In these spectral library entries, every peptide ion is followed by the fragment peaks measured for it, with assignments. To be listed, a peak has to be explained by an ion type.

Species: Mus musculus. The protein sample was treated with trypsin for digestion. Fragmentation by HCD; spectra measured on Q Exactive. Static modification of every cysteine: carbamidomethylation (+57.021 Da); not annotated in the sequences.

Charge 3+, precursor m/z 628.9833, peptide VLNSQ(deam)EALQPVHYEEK
[130.087, 6] y_1-NH3
[147.113, 7] y_1
[157.134, 3] int. AL-CO
[174.088, 3] int. NS-CO
[185.130, 3] int. AL
[185.165, 82] a_2
[189.087, 3] int. SQ(deam)-CO
[201.088, 4] int. EA
[202.083, 11] int. NS
[213.160, 29] b_2
[217.082, 7] int. SQ(deam)
[228.135, 6] int. LN
[242.150, 5] int. LQ
[258.146, 7] y_2-H2O
[259.093, 4] int. Q(deam)E
[276.156, 10] y_2
[312.120, 3] int. Q(deam)EA-H2O
[313.114, 5] int. NSQ(deam)-H2O
[313.188, 2] int. ALQ
[327.203, 6] b_3
[330.130, 5] int. Q(deam)EA
[331.126, 8] int. NSQ(deam)
[334.188, 3] int. PVH
[346.125, 5] int. SQ(deam)E
[387.188, 3] y_3-H2O
[405.198, 4] y_3
[417.162, 7] int. SQ(deam)EA
[442.229, 3] int. EALQ
[451.226, 6] y_7^2+
[460.169, 6] int. NSQ(deam)E
[497.251, 2] int. PVHY
[506.249, 4] y_8-H2O^2+
[506.744, 7] y_8-NH3^2+
[568.262, 11] y_4
[571.797, 3] y_9^2+
[607.315, 6] y_10^2+
[662.831, 4] y_11-H2O^2+
[671.838, 8] y_11^2+
[705.321, 20] y_5
[726.336, 3] b_7-NH3
[727.352, 5] y_12-H2O^2+
[736.358, 6] y_12^2+
[743.359, 2] b_7
[755.334, 8] int. PVHYEE
[770.872, 3] y_13-H2O^2+
[779.875, 13] y_13^2+
[804.388, 4] y_6
[827.891, 5] y_14-H2O^2+
[828.384, 10] y_14-NH3^2+
[836.896, 29] y_14^2+
[883.429, 5] y_7-H2O
[884.419, 2] y_7-NH3
[893.438, 8] y_15^2+
[901.443, 100] y_7
[1011.496, 7] y_8-H2O
[1012.477, 23] y_8-NH3
[1029.499, 11] y_8
[1142.586, 13] y_9
[1213.626, 11] y_10
[1342.667, 7] y_11
[1471.713, 2] y_12
Confidence in the match: almost certain

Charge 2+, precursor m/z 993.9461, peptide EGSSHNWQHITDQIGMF
[216.099, 4] int. DQ-CO
[242.150, 6] int. QI
[244.093, 16] int. DQ
[297.128, 10] y_2
[345.140, 13] int. TDQ
[458.226, 7] int. ITDQ
[467.230, 10] y_4
[480.189, 6] b_5-H2O
[498.199, 10] b_5
[532.220, 12] b_9^2+
[588.764, 8] b_10^2+
[595.289, 8] y_5
[612.240, 8] b_6
[630.279, 10] b_11-H2O^2+
[639.288, 7] b_11^2+
[687.796, 20] b_12-H2O^2+
[696.801, 30] b_12^2+
[751.826, 49] b_13-H2O^2+
[760.831, 100] b_13^2+
[798.317, 8] b_7
[808.363, 16] b_14-H2O^2+
[817.372, 36] b_14^2+
[836.878, 32] b_15-H2O^2+
[845.884, 75] b_15^2+
[908.364, 9] b_8-H2O
[911.403, 15] b_16^2+
[926.379, 20] b_8
[984.934, 20] parent-H2O^2+
[1045.428, 8] b_9-H2O
[1061.515, 9] y_9
[1063.432, 17] b_9
[1158.520, 8] b_10-H2O
[1176.519, 31] b_10
[1374.596, 7] b_12-H2O
[1392.596, 12] b_12
[1520.657, 9] b_13
Confidence in the match: almost certain

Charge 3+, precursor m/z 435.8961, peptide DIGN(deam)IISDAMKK
[129.103, 12] y_1-H2O
[130.087, 3] y_1-NH3
[147.113, 4] y_1
[173.056, 3] int. GN(deam)
[199.181, 8] int. II-CO
[201.124, 100] a_2
[227.176, 2] int. II
[229.118, 7] b_2
[258.146, 3] a_3
[260.143, 4] int. MK
[274.104, 5] int. SDA
[275.208, 7] y_2
[286.140, 18] b_3
[340.176, 2] y_6^2+
[396.718, 3] y_7^2+
[401.166, 3] b_4
[405.145, 2] int. SDAM
[406.248, 3] y_3
[453.261, 5] y_8^2+
[477.286, 6] y_4
[510.773, 2] y_9^2+
[539.285, 13] y_10^2+
[592.314, 7] y_5
[661.334, 2] y_6-H2O
[679.346, 37] y_6
[792.429, 21] y_7
[905.517, 3] y_8
Confidence in the match: almost certain